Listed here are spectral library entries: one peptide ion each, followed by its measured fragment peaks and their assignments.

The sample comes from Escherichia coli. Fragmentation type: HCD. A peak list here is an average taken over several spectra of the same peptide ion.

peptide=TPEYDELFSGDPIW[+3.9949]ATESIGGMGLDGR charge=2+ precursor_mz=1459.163
201.123 59 int(SI)
211.145 53 int(PI)
227.102 74 int(PE)
229.155 83
232.141 257 y2
244.130 75
284.125 58
326.210 52
328.151 72 b3
360.194 47
365.219 47
383.229 50
390.166 73 int(PEY)
397.211 48
491.215 66 b4
505.192 152 int(PEYD)
517.275 129 y5
527.281 82
606.244 151 b5
625.322 58
634.234 93 int(PEYDE)
638.351 47
705.343 94 y7
717.272 83 b6-18
735.281 158 b6
762.358 408 y8
772.407 120
820.370 99 a7
830.337 97
848.367 160 b7
852.484 99
875.452 107 y9
894.385 50
921.315 47
921.535 73
926.497 58
962.472 228 y10
977.427 63 b8-18
995.441 111 b8
1091.511 84 y11
1192.565 280 y12
1236.504 55 b11-18
1254.517 213 b11
1259.724 48
1263.600 265 y13
1285.630 53
1415.740 60
1436.655 136 y14-17
1453.681 319 y14
1543.824 205
1544.800 141
1578.288 49
1645.814 63 y16-18
1646.952 158
1663.816 999 y16
1680.827 65
1778.838 126 y17
1835.876 214 y18
1836.851 121 y18+i
1904.869 51 y19-18
1922.915 392 y19
1923.882 210
2069.960 265 y20
2183.024 91 y21
Estimated confidence: almost certain

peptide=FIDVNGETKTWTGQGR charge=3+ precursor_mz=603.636
129.103 375
136.077 139
143.119 486
147.078 231
147.114 81
155.083 113
157.135 69
171.114 188
175.121 131 y1
183.151 84
187.109 99
187.146 223
200.141 68
215.141 105
217.119 86
217.139 300
227.104 74
233.167 452 a2
244.131 999
254.152 87
261.162 82 b2
266.163 75
269.107 95
286.142 66
296.163 68
301.189 168
310.143 65
314.173 140
363.178 98
376.190 90 b3
397.167 77
464.254 163
474.274 137
485.244 65
485.788 76
516.286 223
518.271 115 y5
541.283 72
573.318 77
576.800 67
610.809 70 y11^2
633.343 87
667.831 173 y12^2
668.341 94 y12^2+i
668.859 86
704.362 174
710.833 71
711.329 184
716.867 87
717.367 158 y13^2
759.338 81
766.370 66 y14-17^2
774.879 407 y14^2
805.399 202 y7
818.394 145
881.407 95
882.413 107
933.497 73 y8
934.507 79 y8+i
969.479 222
971.558 72
980.471 70
981.478 107
1034.546 101 y9
Estimated confidence: almost certain